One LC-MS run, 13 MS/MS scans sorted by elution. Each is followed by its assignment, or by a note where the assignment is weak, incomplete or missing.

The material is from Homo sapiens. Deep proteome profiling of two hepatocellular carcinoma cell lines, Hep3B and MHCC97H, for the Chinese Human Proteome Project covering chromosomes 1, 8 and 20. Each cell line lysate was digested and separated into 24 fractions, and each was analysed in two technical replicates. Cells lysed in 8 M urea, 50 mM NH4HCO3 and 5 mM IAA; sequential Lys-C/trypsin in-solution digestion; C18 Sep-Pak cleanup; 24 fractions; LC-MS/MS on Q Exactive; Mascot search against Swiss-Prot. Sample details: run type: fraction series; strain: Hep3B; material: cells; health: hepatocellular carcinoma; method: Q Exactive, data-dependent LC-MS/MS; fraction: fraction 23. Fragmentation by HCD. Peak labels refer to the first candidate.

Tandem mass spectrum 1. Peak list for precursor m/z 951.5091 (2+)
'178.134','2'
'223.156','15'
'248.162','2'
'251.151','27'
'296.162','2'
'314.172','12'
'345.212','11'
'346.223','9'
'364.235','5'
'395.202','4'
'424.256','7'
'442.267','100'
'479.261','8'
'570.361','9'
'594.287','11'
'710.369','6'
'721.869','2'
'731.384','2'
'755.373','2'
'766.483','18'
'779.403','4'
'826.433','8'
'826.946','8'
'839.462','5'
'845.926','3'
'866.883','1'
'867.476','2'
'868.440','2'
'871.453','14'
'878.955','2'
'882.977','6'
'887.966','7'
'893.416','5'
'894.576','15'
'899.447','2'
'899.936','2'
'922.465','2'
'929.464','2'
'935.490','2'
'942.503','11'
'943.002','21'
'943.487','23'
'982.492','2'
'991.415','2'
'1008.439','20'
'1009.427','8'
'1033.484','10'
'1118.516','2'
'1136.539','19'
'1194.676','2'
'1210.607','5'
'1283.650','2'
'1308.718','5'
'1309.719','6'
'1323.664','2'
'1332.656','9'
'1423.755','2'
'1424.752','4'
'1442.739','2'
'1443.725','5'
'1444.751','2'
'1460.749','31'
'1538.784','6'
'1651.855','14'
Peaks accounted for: y2 248.162 | y3 345.212 | y4 442.267 | y5 570.361 | y7 766.483 | y8 894.576 | y11 1194.676 | y12 1308.718 | y13 1423.755 | y14 1538.784 | y15 1651.855 | y15^2 826.433 | y16^2 882.977 | b2 251.151 | b3 364.235 | b4 479.261 | b5 594.287 | b8 893.416 | b9 1008.439 | b10 1136.539 | b12 1332.656 | b13 1460.749 | b14^2 779.403 | y4-H2O 424.256 | b3-H2O 346.223 | b9-NH3 991.415 | b10-H2O 1118.516 | b13-H2O 1442.739 | b13-NH3 1443.725 | b13-H2O^2 721.869 | a2 223.156 | p-H2O^2 942.503 | p-NH3^2 943.002 | int. PPT 296.162 | y12+i 1309.719
Sequences that fit:
1. HLLDDNGQDKPVKPPTK [99%]
Observed mass: 1901.004 Da

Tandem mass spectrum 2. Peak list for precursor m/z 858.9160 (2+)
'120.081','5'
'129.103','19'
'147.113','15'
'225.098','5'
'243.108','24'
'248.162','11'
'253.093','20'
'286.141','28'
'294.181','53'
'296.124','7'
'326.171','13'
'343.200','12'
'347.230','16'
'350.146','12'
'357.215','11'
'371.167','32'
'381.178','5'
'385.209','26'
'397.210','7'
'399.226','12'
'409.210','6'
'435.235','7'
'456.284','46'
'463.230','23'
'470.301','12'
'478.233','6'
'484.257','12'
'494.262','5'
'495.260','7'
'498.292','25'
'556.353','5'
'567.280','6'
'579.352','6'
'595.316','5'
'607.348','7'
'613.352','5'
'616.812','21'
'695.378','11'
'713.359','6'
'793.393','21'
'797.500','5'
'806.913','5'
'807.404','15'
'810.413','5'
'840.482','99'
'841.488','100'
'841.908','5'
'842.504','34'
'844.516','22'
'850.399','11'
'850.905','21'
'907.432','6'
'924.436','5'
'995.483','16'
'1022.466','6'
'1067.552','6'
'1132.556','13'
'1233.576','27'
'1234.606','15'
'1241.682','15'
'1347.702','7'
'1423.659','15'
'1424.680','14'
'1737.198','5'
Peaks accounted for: y1 147.113 | y2 294.181 | y4 495.260 | y6 695.378 | y7 810.413 | y8 924.436 | y9 995.483 | y10 1132.556 | y11 1233.576 | b2 243.108 | b3 371.167 | b4 484.257 | b7 793.393 | b8 907.432 | b9 1022.466 | b13 1423.659 | y1-H2O 129.103 | y4-NH3 478.233 | b2-H2O 225.098 | b5-H2O 567.280 | p-NH3^2 850.399 | int. QIT 343.200 | imm F 120.081 | p-NH3^2+i 850.905
Sequences that fit:
1. NQQITHANN(+0.98)TVSNFK [55%]
2. NQQITHANNTVSN(+0.98)FK [45%]
Observed mass: 1715.817 Da

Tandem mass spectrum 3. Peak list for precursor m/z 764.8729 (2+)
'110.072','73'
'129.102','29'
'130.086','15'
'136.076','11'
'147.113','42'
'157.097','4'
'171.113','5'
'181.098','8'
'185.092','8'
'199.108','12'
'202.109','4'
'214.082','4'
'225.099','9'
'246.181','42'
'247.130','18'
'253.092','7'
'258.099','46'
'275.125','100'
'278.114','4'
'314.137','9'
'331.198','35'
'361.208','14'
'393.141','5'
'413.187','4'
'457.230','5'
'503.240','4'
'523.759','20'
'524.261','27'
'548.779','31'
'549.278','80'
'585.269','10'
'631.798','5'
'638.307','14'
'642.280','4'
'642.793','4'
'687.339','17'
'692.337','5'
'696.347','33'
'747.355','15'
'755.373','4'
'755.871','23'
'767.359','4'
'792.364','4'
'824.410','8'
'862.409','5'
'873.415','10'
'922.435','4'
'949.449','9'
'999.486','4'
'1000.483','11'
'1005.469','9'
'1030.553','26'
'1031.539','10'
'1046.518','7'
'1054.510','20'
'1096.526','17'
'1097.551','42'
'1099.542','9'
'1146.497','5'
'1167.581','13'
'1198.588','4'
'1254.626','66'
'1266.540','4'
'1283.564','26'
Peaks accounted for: y1 147.113 | y2 246.181 | y3 361.208 | y5 638.307 | y7 824.410 | y9 1054.510 | y10 1167.581 | y11 1254.626 | y12^2 696.347 | b2 275.125 | b7 792.364 | b9 1005.469 | b9^2 503.240 | b11 1283.564 | b11^2 642.280 | y1-H2O 129.102 | y1-NH3 130.086 | y12-H2O^2 687.339 | b4-H2O 457.230 | b8-H2O 873.415 | b11-NH3 1266.540 | a2 247.130 | p-H2O^2 755.871 | int. HS 225.099 | int. NY 278.114 | int. NYD 393.141 | imm H 110.072 | imm Y 136.076
Sequences that fit:
1. HHSITESVNYDVK [99%]
Observed mass: 1527.731 Da

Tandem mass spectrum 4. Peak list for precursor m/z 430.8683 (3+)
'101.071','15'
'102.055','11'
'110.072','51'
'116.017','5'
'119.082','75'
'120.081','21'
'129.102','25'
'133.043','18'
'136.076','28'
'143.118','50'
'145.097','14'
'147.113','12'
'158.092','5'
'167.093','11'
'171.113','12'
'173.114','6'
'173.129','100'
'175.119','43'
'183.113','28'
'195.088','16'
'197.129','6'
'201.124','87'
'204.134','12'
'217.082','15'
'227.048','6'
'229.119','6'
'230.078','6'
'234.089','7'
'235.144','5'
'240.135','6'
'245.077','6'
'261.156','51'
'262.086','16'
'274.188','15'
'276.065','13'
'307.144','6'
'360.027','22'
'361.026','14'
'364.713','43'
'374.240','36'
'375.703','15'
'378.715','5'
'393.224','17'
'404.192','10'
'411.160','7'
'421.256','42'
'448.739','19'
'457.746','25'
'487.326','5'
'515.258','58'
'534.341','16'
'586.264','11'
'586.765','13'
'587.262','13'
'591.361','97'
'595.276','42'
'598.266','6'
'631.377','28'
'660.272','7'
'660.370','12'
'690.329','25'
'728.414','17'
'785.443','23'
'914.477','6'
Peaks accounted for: y1 175.119 | y2 274.188 | y3 421.256 | y4 534.341 | y5 591.361 | y6 728.414 | y6^2 364.713 | y7 785.443 | y7^2 393.224 | y8 914.477 | y8^2 457.746 | y9^2 515.258 | y10^2 595.276 | b2 262.086 | y1-NH3 158.092 | y8-H2O^2 448.739 | y10-H2O^2 586.264 | y10-NH3^2 586.765 | a2 234.089 | int. GI-CO 143.118 | int. GH-CO 167.093 | int. GI 171.113 | int. GH 195.088 | int. DE-CO 217.082 | int. DE 245.077 | int. C(+57.02)D 276.065 | imm E 102.055 | imm H 110.072 | imm F 120.081 | imm C(cam) 133.043 | y10-NH3^2+i 587.262
Sequences that fit:
1. TC(+57.02)DEGHGIFVR [99%]
Observed mass: 1289.583 Da

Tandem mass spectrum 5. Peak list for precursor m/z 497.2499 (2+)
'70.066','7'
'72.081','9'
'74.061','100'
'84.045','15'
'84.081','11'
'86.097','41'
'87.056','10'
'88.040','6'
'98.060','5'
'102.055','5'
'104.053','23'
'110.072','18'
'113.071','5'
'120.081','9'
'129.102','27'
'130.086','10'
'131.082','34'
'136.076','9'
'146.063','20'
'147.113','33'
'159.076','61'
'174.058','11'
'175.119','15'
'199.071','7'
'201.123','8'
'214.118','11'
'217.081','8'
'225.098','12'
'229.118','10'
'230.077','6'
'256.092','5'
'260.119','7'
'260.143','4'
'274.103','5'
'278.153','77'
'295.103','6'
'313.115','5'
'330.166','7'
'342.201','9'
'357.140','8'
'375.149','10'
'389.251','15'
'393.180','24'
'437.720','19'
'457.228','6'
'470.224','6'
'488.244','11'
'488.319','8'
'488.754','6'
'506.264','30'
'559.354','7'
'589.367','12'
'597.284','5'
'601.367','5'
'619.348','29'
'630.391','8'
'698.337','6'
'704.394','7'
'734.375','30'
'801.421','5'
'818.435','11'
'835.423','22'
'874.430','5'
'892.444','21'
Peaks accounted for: y1 147.113 | y2 278.153 | y3 393.180 | y4 506.264 | y5 619.348 | y6 734.375 | y7 835.423 | y8 892.444 | b2 159.076 | b4 375.149 | y1-H2O 129.102 | y1-NH3 130.086 | y2-H2O 260.143 | y8-H2O 874.430 | y8-H2O^2 437.720 | b4-H2O 357.140 | b5-H2O 470.224 | b7-H2O 698.337 | a1 74.061 | a2 131.082 | int. TD-H2O 199.071 | int. DI-CO 201.123 | int. TD 217.081 | int. DI 229.118 | int. GTD-H2O 256.092 | int. GTD 274.103 | int. TDI 330.166 | int. DIL 342.201 | int. DILD 457.228 | imm K-NH3 84.081 | imm L/I 86.097 | imm D 88.040 | imm M 104.053
Sequences that fit:
1. TGTDILDMK [99%]
Observed mass: 992.485 Da

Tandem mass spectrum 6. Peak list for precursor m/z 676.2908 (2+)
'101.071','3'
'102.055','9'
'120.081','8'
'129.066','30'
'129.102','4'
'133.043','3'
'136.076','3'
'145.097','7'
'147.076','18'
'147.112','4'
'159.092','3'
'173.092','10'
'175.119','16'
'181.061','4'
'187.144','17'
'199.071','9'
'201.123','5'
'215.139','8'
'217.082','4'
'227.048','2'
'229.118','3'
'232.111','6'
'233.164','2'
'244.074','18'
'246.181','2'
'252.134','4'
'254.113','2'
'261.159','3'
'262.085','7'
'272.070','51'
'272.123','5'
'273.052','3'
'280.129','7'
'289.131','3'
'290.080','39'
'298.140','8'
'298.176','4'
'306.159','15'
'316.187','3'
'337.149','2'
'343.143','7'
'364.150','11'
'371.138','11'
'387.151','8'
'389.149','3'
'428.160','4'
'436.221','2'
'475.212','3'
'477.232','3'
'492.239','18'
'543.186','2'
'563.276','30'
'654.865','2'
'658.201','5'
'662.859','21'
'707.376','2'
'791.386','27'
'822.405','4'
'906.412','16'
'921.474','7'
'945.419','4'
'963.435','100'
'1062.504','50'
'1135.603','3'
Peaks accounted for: y1 175.119 | y2 306.159 | y3 492.239 | y4 563.276 | y6 791.386 | y7 906.412 | y8 963.435 | y9 1062.504 | b2 290.080 | b3 389.149 | y2-NH3 289.131 | y3-NH3 475.212 | y8-H2O 945.419 | b2-H2O 272.070 | b3-H2O 371.138 | b4-H2O 428.160 | b5-H2O 543.186 | a1 102.055 | a2 262.085 | int. DI-CO 201.123 | int. DI 229.118 | int. VGD 272.123 | int. VGDD 387.151 | imm C(cam) 133.043 | imm W 159.092
Sequences that fit:
1. EC(+57.02)VGDDIAWMR [99%]
Observed mass: 1350.567 Da

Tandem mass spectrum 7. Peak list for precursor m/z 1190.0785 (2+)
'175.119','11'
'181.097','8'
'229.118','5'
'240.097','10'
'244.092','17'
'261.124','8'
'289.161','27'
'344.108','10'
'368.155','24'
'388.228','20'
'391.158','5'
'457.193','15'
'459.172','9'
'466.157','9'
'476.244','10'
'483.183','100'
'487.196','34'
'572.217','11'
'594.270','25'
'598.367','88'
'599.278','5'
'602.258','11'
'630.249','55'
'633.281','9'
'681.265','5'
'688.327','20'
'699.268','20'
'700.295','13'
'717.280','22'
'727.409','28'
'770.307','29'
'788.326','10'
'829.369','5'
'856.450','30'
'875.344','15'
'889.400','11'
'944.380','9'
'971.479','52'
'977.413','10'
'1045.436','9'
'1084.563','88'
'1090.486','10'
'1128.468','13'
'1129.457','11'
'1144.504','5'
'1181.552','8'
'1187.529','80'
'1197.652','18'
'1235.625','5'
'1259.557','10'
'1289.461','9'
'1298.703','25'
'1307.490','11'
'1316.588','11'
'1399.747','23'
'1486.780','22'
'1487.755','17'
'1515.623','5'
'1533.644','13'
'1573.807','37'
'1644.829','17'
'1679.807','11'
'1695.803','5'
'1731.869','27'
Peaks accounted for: y1 175.119 | y2 289.161 | y3 388.228 | y5 598.367 | y6 727.409 | y7 856.450 | y8 971.479 | y9 1084.563 | y10 1197.652 | y11 1298.703 | y12 1399.747 | y13 1486.780 | y14 1573.807 | y15 1644.829 | y16 1731.869 | b2-NH3 240.097 | b3-NH3 368.155 | b4-NH3 483.183 | b5-NH3 630.249 | b6-NH3 717.280 | b7-NH3 788.326 | b8-NH3 875.344 | int. LD 229.118 | int. QD 244.092
Sequences that fit:
1. QQQDFSASSTTILDEEPIVNR selected as M+1 [90%]
Observed mass: 2378.142 Da (M+1 peak)

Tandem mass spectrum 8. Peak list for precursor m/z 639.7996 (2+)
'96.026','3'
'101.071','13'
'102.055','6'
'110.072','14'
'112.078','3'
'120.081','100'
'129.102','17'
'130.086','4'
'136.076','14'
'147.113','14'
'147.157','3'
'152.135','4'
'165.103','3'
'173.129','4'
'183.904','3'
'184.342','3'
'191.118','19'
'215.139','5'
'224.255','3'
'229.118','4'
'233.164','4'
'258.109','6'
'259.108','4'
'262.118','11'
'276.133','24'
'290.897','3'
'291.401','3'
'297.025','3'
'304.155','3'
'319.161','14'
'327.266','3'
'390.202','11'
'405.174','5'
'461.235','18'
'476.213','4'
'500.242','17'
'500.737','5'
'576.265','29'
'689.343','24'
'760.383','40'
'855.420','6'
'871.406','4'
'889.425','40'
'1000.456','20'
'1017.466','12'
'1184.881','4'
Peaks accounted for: y1 147.113 | y3 319.161 | y4 390.202 | y5 461.235 | y6 576.265 | y7 689.343 | y8 760.383 | y9 889.425 | b2 262.118 | b10 1017.466 | y1-H2O 129.102 | y1-NH3 130.086 | y10-H2O^2 500.242 | y10-NH3^2 500.737 | int. LD 229.118 | int. QE 258.109 | int. FQ 276.133 | int. FQE 405.174 | int. FQEA 476.213 | imm Q 101.071 | imm E 102.055 | imm F 120.081
Sequences that fit:
1. (+43.01)-AFQEALDAAGDK [99%]
Observed mass: 1277.585 Da

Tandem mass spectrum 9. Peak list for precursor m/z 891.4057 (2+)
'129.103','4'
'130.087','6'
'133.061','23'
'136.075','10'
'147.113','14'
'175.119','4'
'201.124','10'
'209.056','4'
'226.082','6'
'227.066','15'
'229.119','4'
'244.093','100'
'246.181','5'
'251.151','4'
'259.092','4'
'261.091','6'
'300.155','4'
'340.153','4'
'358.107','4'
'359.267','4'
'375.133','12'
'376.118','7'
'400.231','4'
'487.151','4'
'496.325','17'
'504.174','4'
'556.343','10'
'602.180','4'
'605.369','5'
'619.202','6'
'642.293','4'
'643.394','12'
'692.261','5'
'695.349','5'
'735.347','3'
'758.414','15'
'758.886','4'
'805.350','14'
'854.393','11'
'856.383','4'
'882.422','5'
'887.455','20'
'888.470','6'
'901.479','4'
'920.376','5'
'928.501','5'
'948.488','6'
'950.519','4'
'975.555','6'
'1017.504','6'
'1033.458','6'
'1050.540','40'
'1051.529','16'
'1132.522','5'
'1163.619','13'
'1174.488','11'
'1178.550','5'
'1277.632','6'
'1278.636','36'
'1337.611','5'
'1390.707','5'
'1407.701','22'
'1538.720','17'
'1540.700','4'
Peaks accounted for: y1 147.113 | y2 246.181 | y3 359.267 | y4 496.325 | y5 643.394 | y6 758.414 | y7 887.455 | y8 1050.540 | y9 1163.619 | y10 1278.636 | y12 1538.720 | b2 244.093 | b3 375.133 | b4 504.174 | b5 619.202 | y1-H2O 129.103 | y1-NH3 130.087 | b2-H2O 226.082 | b2-NH3 227.066 | b3-NH3 358.107 | b4-NH3 487.151 | b5-NH3 602.180 | int. DL-CO 201.124 | int. DL 229.119 | int. HI 251.151 | int. ME 261.091 | int. MED 376.118 | imm Y 136.075
Sequences that fit:
1. DQMEDLYEDFHIVK [99%]
Observed mass: 1780.797 Da

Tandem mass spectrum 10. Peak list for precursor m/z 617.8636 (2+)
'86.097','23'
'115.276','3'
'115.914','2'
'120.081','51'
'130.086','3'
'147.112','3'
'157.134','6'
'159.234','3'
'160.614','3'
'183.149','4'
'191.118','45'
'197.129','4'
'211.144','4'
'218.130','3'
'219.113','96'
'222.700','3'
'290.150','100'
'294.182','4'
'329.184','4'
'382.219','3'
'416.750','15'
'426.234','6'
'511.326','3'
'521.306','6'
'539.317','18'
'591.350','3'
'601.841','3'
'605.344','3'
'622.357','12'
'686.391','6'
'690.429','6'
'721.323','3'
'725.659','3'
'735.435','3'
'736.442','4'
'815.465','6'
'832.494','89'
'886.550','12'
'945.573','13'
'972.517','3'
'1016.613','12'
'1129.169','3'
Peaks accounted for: y1 147.112 | y2 294.182 | y4 521.306 | y5 622.357 | y6 735.435 | y7 832.494 | y7^2 416.750 | y8 945.573 | y9 1016.613 | b2 219.113 | b3 290.150 | y1-NH3 130.086 | y7-NH3 815.465 | a2 191.118 | int. LP-CO 183.149 | int. LP 211.144 | int. LTN 329.184 | int. PLTN 426.234 | int. PLTNL 539.317 | int. PLTNLF 686.391 | imm L/I 86.097 | imm F 120.081
Sequences that fit:
1. AFALPLTNLFK [99%]
Observed mass: 1233.713 Da

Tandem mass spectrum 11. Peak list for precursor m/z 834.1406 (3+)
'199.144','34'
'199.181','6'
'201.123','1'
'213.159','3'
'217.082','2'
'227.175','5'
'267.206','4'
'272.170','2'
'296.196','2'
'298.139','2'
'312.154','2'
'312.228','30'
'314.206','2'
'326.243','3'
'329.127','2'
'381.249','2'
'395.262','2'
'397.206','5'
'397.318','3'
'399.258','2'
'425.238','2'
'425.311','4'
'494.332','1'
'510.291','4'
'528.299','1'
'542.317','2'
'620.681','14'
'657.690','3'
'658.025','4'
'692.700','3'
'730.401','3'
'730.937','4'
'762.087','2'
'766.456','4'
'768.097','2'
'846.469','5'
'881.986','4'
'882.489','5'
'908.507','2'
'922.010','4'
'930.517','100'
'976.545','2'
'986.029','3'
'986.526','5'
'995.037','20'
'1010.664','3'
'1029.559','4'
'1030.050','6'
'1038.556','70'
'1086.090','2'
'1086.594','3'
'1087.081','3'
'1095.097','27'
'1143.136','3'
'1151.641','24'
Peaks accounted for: y2 272.170 | y13^2 730.937 | y14^2 766.456 | y15^2 846.469 | y16^2 881.986 | y17^2 930.517 | y18^2 995.037 | y19^2 1038.556 | y20^2 1095.097 | y20^3 730.401 | y21^2 1151.641 | y21^3 768.097 | b2 199.144 | b3 312.228 | b4 425.311 | y17-NH3^2 922.010 | y18-H2O^2 986.029 | y18-NH3^2 986.526 | y19-NH3^2 1030.050 | y20-H2O^2 1086.090 | b5-H2O 494.332 | a4 397.318 | int. LL-CO 199.181 | int. LS 201.123 | int. VL 213.159 | int. SE 217.082 | int. LL 227.175 | int. LLS-H2O 296.196 | int. EPA 298.139 | int. LLS 314.206 | int. VLL 326.243 | int. PAC(+57.02) 329.127 | int. LATL 399.258 | y16^2+i 882.489 | y20-H2O^2+i 1086.594
Sequences that fit:
1. VVLLSEPAC(+57.02)AHALEALATLLRPR [99%]
Observed mass: 2499.400 Da

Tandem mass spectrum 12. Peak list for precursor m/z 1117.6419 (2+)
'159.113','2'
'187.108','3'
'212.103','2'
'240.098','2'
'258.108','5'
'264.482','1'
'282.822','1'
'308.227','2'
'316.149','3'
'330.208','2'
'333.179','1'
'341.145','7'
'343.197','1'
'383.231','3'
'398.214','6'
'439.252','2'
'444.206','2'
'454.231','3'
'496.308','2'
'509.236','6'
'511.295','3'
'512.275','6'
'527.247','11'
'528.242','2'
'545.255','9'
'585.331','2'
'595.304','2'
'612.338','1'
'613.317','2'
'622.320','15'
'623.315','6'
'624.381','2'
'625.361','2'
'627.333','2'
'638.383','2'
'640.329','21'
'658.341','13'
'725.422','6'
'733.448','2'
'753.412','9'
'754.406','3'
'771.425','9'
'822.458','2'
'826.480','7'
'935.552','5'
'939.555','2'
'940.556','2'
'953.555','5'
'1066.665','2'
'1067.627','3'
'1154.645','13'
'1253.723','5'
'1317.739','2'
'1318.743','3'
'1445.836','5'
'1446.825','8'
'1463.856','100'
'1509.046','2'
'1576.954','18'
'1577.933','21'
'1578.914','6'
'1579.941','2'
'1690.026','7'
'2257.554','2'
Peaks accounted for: y3 398.214 | y4 511.295 | y5 624.381 | y6 725.422 | y7 826.480 | y8 939.555 | y9 1067.627 | y10 1154.645 | y11 1253.723 | y13 1463.856 | y14 1576.954 | y15 1690.026 | b2 187.108 | b3 316.149 | b4 444.206 | b5 545.255 | b6 658.341 | b7 771.425 | y13-H2O 1445.836 | y13-NH3 1446.825 | b5-H2O 527.247 | b6-H2O 640.329 | b7-H2O 753.412 | b7-NH3 754.406 | a2 159.113 | int. EQ-H2O 240.098 | int. EQ 258.108 | int. QTL 343.197 | int. PLVSQI 638.383 | y8+i 940.556
Sequences that fit:
1. SVEQTLLPLVSQITTLINHK [99%]
Observed mass: 2233.269 Da

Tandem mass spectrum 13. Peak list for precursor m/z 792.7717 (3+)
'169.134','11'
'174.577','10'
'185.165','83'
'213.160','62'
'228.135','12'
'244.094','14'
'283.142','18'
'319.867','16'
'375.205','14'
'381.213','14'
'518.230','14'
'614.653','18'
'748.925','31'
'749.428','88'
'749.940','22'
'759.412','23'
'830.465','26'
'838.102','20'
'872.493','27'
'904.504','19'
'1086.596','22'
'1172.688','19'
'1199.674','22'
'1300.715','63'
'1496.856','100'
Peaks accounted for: y3 381.213 | y6 759.412 | y7 872.493 | y9 1086.596 | y10 1199.674 | y11 1300.715 | y13 1496.856 | y13^2 748.925 | y14^2 830.465 | b2 213.160 | a2 185.165 | int. NL 228.135 | int. EN 244.094 | int. NLF 375.205 | y13^2+i 749.428
Sequences that fit:
1. IVENLFYPVTLDVLHQIFSK selected as M+1 [90%]
Observed mass: 2375.293 Da (M+1 peak)